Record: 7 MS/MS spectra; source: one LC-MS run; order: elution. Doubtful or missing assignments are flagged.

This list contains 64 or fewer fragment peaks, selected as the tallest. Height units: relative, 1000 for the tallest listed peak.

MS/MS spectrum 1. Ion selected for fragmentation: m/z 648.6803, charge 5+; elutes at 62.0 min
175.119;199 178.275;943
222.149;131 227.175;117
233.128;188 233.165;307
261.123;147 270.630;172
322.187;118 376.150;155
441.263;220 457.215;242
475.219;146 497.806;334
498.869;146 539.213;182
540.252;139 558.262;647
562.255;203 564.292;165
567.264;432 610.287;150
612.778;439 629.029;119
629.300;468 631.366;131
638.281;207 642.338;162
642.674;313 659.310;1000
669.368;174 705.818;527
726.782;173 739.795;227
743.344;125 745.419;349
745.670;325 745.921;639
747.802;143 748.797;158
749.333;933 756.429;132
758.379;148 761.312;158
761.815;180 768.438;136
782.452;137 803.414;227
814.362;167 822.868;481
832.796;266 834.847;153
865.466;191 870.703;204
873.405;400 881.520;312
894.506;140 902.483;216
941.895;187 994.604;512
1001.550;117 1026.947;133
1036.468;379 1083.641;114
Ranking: {"REGNTANEGEEGLDVFSWTEEEEREFR and an aluminium ion in place of three protons (+23.958 Da), position not fixed by the fragments": "90%"}
Explained peaks:
175.119;199(y1) 178.275;943(?)
222.149;131(?) 227.175;117(?)
233.128;188(?) 233.165;307(?)
261.123;147(?) 270.630;172(b5-H2O(2+))
322.187;118(y2) 376.150;155(?)
441.263;220(?) 457.215;242(b4)
475.219;146(?) 497.806;334(?)
498.869;146(?) 539.213;182(?)
540.252;139(b5-H2O) 558.262;647(b5)
562.255;203(y8(2+)) 564.292;165(?)
567.264;432(?) 610.287;150(?)
612.778;439(y9(2+)) 629.029;119(?)
629.300;468(b6) 631.366;131(?)
638.281;207(?) 642.338;162(?)
642.674;313(?) 659.310;1000(?)
669.368;174(?) 705.818;527(y10(2+))
726.782;173(?) 739.795;227(b14-H2O(2+))
743.344;125(b7) 745.419;349(?)
745.670;325(?) 745.921;639(?)
747.802;143(?) 748.797;158(b14(2+))
749.333;933(y11(2+)) 756.429;132(?)
758.379;148(?) 761.312;158(?)
761.815;180(?) 768.438;136(?)
782.452;137(?) 803.414;227(?)
814.362;167(y12-NH3(2+)) 822.868;481(y12(2+))
832.796;266(?) 834.847;153(?)
865.466;191(?) 870.703;204(?)
873.405;400(?) 881.520;312(?)
894.506;140(?) 902.483;216(?)
941.895;187(y14(2+)) 994.604;512(?)
1001.550;117(?) 1026.947;133(y16(2+))
1036.468;379(?) 1083.641;114(?)

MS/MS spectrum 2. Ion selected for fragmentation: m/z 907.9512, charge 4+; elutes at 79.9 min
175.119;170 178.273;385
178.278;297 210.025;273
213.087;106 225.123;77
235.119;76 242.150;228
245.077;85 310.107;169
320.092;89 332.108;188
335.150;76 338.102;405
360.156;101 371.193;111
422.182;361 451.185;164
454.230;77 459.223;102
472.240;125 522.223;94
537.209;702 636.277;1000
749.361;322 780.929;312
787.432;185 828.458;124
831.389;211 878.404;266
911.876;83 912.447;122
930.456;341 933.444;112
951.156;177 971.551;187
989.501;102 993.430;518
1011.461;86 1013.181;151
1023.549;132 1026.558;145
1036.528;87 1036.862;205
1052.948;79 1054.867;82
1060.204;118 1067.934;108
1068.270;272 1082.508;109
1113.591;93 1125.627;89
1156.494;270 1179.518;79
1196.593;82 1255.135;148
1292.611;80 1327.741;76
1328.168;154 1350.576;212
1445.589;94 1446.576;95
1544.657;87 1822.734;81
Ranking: {"C[Trioxidation]SVIAAANPVFGQYDVNRDPHQNIALPDSLLSR": "40%", "none of these": "60%"}
Explained peaks:
175.119;170(y1) 178.273;385(?)
178.278;297(?) 210.025;273(?)
213.087;106(?) 225.123;77(?)
235.119;76(?) 242.150;228(?)
245.077;85(?) 310.107;169(a3)
320.092;89(b3-H2O) 332.108;188(?)
335.150;76(?) 338.102;405(b3)
360.156;101(?) 371.193;111(?)
422.182;361(?) 451.185;164(b4)
454.230;77(?) 459.223;102(?)
472.240;125(?) 522.223;94(b5)
537.209;702(?) 636.277;1000(?)
749.361;322(?) 780.929;312(y14(2+))
787.432;185(y7) 828.458;124(?)
831.389;211(?) 878.404;266(?)
911.876;83(?) 912.447;122(?)
930.456;341(?) 933.444;112(?)
951.156;177(y25(3+)) 971.551;187(y9)
989.501;102(?) 993.430;518(?)
1011.461;86(?) 1013.181;151(?)
1023.549;132(?) 1026.558;145(?)
1036.528;87(y28(3+)) 1036.862;205(y28(3+)+i)
1052.948;79(?) 1054.867;82(?)
1060.204;118(y29(3+)) 1067.934;108(?)
1068.270;272(?) 1082.508;109(?)
1113.591;93(?) 1125.627;89(?)
1156.494;270(?) 1179.518;79(?)
1196.593;82(?) 1255.135;148(?)
1292.611;80(?) 1327.741;76(?)
1328.168;154(y23(2+)) 1350.576;212(?)
1445.589;94(?) 1446.576;95(?)
1544.657;87(?) 1822.734;81(?)

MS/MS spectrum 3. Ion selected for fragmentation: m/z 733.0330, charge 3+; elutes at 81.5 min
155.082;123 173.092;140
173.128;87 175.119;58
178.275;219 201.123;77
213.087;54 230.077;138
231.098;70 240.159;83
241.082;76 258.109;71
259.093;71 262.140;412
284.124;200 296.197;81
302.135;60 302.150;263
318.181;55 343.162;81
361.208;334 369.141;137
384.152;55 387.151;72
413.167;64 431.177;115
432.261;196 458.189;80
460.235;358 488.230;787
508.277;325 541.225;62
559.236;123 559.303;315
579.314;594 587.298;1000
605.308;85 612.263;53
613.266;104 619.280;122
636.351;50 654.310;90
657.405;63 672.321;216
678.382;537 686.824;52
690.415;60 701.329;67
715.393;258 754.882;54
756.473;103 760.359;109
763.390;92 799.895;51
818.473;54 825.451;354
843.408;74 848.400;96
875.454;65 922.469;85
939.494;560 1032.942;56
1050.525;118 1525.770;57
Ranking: {"ATEEQLKT[Dehydrated]VM[Oxidation]ENFVAFVDK": "45%", "ATEEQLKTVM[Oxidation]E[Dehydrated]NFVAFVDK": "40%", "none of these": "15%"}
Explained peaks (top candidate):
155.082;123(b2-H2O) 173.092;140(b2)
173.128;87(?) 175.119;58(?)
178.275;219(?) 201.123;77(?)
213.087;54(int TE-H2O) 230.077;138(?)
231.098;70(int TE) 240.159;83(?)
241.082;76(int EE-H2O) 258.109;71(int EQ)
259.093;71(int EE) 262.140;412(y2)
284.124;200(b3-H2O) 296.197;81(?)
302.135;60(b3) 302.150;263(?)
318.181;55(int FVA) 343.162;81(?)
361.208;334(y3) 369.141;137(int EEQ-H2O)
384.152;55(?) 387.151;72(int EEQ)
413.167;64(b4-H2O) 431.177;115(b4)
432.261;196(?) 458.189;80(?)
460.235;358(?) 488.230;787(?)
508.277;325(y4) 541.225;62(b5-H2O)
559.236;123(b5) 559.303;315(?)
579.314;594(y5) 587.298;1000(?)
605.308;85(?) 612.263;53(?)
613.266;104(?) 619.280;122(?)
636.351;50(?) 654.310;90(b6-H2O)
657.405;63(?) 672.321;216(b6)
678.382;537(y6) 686.824;52(b12(2+))
690.415;60(?) 701.329;67(?)
715.393;258(?) 754.882;54(y13-NH3(2+))
756.473;103(?) 760.359;109(b13(2+))
763.390;92(y13(2+)) 799.895;51(?)
818.473;54(?) 825.451;354(y7)
843.408;74(?) 848.400;96(?)
875.454;65(y15-NH3(2+)) 922.469;85(y8-NH3)
939.494;560(y8) 1032.942;56(?)
1050.525;118(y9-H2O) 1525.770;57(y13)

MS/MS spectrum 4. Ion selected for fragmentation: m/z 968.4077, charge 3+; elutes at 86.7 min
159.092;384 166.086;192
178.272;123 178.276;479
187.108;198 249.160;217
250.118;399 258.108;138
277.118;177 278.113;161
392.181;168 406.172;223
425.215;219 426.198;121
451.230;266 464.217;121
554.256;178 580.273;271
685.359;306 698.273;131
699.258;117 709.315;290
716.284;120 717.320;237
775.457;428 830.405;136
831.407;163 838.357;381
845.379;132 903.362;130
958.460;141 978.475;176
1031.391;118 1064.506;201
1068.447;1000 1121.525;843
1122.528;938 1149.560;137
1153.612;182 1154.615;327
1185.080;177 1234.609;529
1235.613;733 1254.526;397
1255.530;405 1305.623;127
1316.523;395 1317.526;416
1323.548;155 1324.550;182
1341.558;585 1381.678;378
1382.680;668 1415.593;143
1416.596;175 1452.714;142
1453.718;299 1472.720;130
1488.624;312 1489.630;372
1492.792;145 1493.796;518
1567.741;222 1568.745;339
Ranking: {"EGNTANEGEEGLDVFSWTEEEEREF": "99%"}
Explained peaks:
159.092;384(imm(W)) 166.086;192(y1)
178.272;123(?) 178.276;479(?)
187.108;198(?) 249.160;217(?)
250.118;399(?) 258.108;138(?)
277.118;177(y2-H2O) 278.113;161(?)
392.181;168(?) 406.172;223(?)
425.215;219(?) 426.198;121(?)
451.230;266(y3) 464.217;121(?)
554.256;178(?) 580.273;271(y4)
685.359;306(?) 698.273;131(b7-H2O)
699.258;117(b7-NH3) 709.315;290(y5)
716.284;120(b7) 717.320;237(?)
775.457;428(?) 830.405;136(?)
831.407;163(?) 838.357;381(y6)
845.379;132(?) 903.362;130(?)
958.460;141(?) 978.475;176(?)
1031.391;118(b10) 1064.506;201(?)
1068.447;1000(y8) 1121.525;843(?)
1122.528;938(?) 1149.560;137(?)
1153.612;182(?) 1154.615;327(?)
1185.080;177(?) 1234.609;529(?)
1235.613;733(?) 1254.526;397(y9)
1255.530;405(y9+i) 1305.623;127(?)
1316.523;395(b13) 1317.526;416(b13+i)
1323.548;155(y10-H2O) 1324.550;182(y10-H2O+i)
1341.558;585(y10) 1381.678;378(?)
1382.680;668(?) 1415.593;143(b14)
1416.596;175(b14+i) 1452.714;142(?)
1453.718;299(?) 1472.720;130(?)
1488.624;312(y11) 1489.630;372(y11+i)
1492.792;145(?) 1493.796;518(?)
1567.741;222(?) 1568.745;339(?)

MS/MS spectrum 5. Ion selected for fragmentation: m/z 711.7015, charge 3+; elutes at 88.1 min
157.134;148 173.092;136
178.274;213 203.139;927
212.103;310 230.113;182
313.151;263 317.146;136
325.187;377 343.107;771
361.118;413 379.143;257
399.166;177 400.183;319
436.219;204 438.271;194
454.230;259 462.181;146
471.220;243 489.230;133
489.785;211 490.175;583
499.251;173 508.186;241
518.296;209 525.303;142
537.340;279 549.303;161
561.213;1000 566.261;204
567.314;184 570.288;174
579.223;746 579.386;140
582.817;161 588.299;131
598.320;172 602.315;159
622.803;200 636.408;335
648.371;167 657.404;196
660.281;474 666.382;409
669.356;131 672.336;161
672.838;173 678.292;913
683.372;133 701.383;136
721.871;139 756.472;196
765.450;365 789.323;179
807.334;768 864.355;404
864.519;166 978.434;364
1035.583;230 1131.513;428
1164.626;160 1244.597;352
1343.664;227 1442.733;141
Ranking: {"EAC[Carbamidomethyl]FAVEGPK[Acetyl]LVVSTQTALA": "90%"}
Explained peaks:
157.134;148(?) 173.092;136(a2)
178.274;213(?) 203.139;927(y2)
212.103;310(int TQ-H2O) 230.113;182(int TQ)
313.151;263(?) 317.146;136(int STQ)
325.187;377(int GPK[Acetyl]) 343.107;771(b3-H2O)
361.118;413(b3) 379.143;257(int AC[Carbamidomethyl]F)
399.166;177(?) 400.183;319(?)
436.219;204(?) 438.271;194(int GPK[Acetyl]L)
454.230;259(int EGPK[Acetyl]) 462.181;146(?)
471.220;243(?) 489.230;133(?)
489.785;211(?) 490.175;583(b4-H2O)
499.251;173(?) 508.186;241(b4)
518.296;209(?) 525.303;142(?)
537.340;279(?) 549.303;161(?)
561.213;1000(b5-H2O) 566.261;204(b10(2+))
567.314;184(?) 570.288;174(?)
579.223;746(b5) 579.386;140(int PK[Acetyl]LVV)
582.817;161(?) 588.299;131(?)
598.320;172(?) 602.315;159(?)
622.803;200(b11(2+)) 636.408;335(?)
648.371;167(?) 657.404;196(?)
660.281;474(b6-H2O) 666.382;409(?)
669.356;131(?) 672.336;161(b12(2+))
672.838;173(b12(2+)+i) 678.292;913(b6)
683.372;133(?) 701.383;136(?)
721.871;139(b13(2+)) 756.472;196(?)
765.450;365(?) 789.323;179(b7-H2O)
807.334;768(b7) 864.355;404(b8)
864.519;166(?) 978.434;364(?)
1035.583;230(?) 1131.513;428(b10)
1164.626;160(?) 1244.597;352(b11)
1343.664;227(b12) 1442.733;141(b13)

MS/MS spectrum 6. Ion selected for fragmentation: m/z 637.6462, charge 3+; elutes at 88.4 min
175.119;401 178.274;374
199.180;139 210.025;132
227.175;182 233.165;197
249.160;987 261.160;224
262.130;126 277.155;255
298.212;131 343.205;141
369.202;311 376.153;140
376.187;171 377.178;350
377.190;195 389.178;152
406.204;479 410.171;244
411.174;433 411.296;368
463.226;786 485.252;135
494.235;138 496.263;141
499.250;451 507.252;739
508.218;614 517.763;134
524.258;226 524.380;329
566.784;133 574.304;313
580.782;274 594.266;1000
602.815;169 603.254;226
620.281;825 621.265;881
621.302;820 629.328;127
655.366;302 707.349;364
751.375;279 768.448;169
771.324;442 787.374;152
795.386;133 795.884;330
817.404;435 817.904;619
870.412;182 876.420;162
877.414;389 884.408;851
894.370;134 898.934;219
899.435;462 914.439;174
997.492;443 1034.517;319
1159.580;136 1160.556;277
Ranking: {"IYNELNLLYIMTGSSR with an aluminium ion in place of three protons (+23.958 Da); the site is not settled": "90%"}
Explained peaks:
175.119;401(y1) 178.274;374(?)
199.180;139(?) 210.025;132(?)
227.175;182(?) 233.165;197(?)
249.160;987(a2) 261.160;224(?)
262.130;126(?) 277.155;255(b2)
298.212;131(?) 343.205;141(?)
369.202;311(?) 376.153;140(?)
376.187;171(?) 377.178;350(?)
377.190;195(?) 389.178;152(y4-NH3)
406.204;479(y4) 410.171;244(?)
411.174;433(?) 411.296;368(?)
463.226;786(?) 485.252;135(?)
494.235;138(?) 496.263;141(?)
499.250;451(?) 507.252;739(y5)
508.218;614(?) 517.763;134(?)
524.258;226(?) 524.380;329(?)
566.784;133(?) 574.304;313(?)
580.782;274(?) 594.266;1000(?)
602.815;169(?) 603.254;226(?)
620.281;825(y6-H2O) 621.265;881(y6-NH3)
621.302;820(?) 629.328;127(?)
655.366;302(?) 707.349;364(?)
751.375;279(y7) 768.448;169(?)
771.324;442(b6) 787.374;152(?)
795.386;133(?) 795.884;330(?)
817.404;435(?) 817.904;619(?)
870.412;182(?) 876.420;162(?)
877.414;389(?) 884.408;851(b7)
894.370;134(?) 898.934;219(?)
899.435;462(?) 914.439;174(y8)
997.492;443(b8) 1034.517;319(?)
1159.580;136(?) 1160.556;277(b9)

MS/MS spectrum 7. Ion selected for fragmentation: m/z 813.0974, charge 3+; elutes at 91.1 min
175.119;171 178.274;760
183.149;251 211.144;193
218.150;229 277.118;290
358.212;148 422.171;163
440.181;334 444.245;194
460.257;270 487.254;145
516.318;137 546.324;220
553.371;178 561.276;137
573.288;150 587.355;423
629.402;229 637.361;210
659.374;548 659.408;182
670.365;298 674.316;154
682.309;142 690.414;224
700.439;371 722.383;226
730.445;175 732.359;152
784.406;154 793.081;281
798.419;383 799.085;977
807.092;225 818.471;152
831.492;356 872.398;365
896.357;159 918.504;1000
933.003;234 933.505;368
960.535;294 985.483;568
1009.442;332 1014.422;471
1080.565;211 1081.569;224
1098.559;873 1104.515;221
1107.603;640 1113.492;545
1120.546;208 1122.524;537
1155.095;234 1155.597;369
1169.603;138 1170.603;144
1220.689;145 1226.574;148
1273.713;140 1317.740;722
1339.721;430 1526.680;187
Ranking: no confident match

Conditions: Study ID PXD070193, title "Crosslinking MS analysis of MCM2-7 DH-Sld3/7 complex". The specimen is from Saccharomyces cerevisiae. Experimental condition: run type: fraction series; material: purified MCM2-7 double hexamer-Sld3/Sld7 protein complex; treatment: BS3 crosslinking; dose: 5 mM BS3; extract: tryptic peptides, size exclusion enriched crosslinked peptides; fraction: SEC fraction 8. Cleaved with trypsin. Measured on Orbitrap Fusion Lumos.